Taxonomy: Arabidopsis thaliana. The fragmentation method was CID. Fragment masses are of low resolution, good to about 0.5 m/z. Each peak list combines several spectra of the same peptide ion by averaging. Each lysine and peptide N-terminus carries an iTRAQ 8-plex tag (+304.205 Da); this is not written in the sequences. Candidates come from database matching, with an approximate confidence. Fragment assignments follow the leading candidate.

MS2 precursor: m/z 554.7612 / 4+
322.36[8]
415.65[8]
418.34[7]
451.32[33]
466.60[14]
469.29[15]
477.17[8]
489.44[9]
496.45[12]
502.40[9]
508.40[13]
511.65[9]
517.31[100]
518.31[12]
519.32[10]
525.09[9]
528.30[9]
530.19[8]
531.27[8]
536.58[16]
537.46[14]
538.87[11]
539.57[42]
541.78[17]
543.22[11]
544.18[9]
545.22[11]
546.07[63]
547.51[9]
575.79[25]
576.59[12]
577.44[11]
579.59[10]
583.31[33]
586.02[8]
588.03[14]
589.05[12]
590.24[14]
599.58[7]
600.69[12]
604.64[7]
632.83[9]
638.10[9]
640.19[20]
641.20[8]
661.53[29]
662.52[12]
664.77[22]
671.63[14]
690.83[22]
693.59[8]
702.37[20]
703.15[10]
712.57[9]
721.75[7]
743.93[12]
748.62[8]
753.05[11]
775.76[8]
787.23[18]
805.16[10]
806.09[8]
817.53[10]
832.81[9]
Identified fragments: 322.36 y2, 451.32 y3-18, 469.29 y3, 477.17 b2, 536.58 y8^2+, 583.31 y4, 590.24 b3, 638.10 b9^2+, 702.37 b10^2+, 748.62 y12^2+, 753.05 b11^2+, 817.53 b12^2+
Sequence: DGLMATHDEETENFFR
How sure: 99%
Other candidates: none in contention
Monoisotopic mass: 2215.0159 Da
Share of listed intensity explained: 19%
Cleavages seen: 10 of 15